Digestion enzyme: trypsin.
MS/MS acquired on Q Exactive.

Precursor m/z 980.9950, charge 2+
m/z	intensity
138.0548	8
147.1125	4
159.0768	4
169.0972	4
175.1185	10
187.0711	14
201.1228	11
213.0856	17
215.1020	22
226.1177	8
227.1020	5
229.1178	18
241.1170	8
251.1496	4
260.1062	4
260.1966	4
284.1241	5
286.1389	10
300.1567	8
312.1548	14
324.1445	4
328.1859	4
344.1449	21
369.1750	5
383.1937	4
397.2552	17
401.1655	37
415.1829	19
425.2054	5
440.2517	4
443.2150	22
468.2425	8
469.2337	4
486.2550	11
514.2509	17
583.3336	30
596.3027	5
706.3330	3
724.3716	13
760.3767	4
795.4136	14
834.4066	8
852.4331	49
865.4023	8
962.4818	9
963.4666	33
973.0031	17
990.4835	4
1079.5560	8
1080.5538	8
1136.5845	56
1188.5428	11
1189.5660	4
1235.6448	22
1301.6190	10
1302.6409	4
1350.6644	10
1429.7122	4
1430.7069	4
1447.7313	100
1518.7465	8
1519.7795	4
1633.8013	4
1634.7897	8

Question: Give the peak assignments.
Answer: [(147.1125, "y1 +K"), (260.1966, "y2 +L"), (397.2552, "y3 +H"), (583.3336, "y4 +W"), (795.4136, "y6 +PD"), (852.4331, "y7 +G"), (1079.5560, "y9 +VQ"), (1136.5845, "y10 +G"), (1235.6448, "y11 +V"), (1350.6644, "y12 +D"), (1447.7313, "y13 +P"), (724.3716, "y13++"), (1633.8013, "y15 +DA"), (215.1020, "b2 +VD"), (328.1859, "b3 +I"), (443.2150, "b4 +D"), (514.2509, "b5 +A"), (962.4818, "y8-H2O"), (1429.7122, "y13-H2O"), (1430.7069, "y13-NH3"), (425.2054, "b4-H2O"), (963.4666, "b10-H2O"), (486.2550, "a5"), (159.0768, "internal DA-CO"), (169.0972, "internal AP"), (187.0711, "internal DA"), (201.1228, "internal DI-CO"), (213.0856, "internal PD"), (229.1178, "internal DI"), (251.1496, "internal HL"), (284.1241, "internal DAP"), (300.1567, "internal IDA"), (312.1548, "internal PDV"), (324.1445, "internal WH"), (344.1449, "internal DID"), (369.1750, "internal PDVG"), (383.1937, "internal APDV"), (415.1829, "internal DIDA"), (468.2425, "internal PDVGV"), (596.3027, "internal PDVGVQ"), (1080.5538, "y9 M+1")]

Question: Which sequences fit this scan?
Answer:
  VDIDAPDVGVQGPDWHLK (99%)

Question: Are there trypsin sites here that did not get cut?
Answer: There are none.

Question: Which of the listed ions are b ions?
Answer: b2, b3, b4 and b5.

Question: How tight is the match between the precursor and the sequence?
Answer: Theoretical m/z 980.9918; mass error +3.3 ppm.

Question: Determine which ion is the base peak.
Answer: The peak at m/z 1447.7313 is the ion y13, which here means the last 13 residues (PDVGVQGPDWHLK), charge 1+.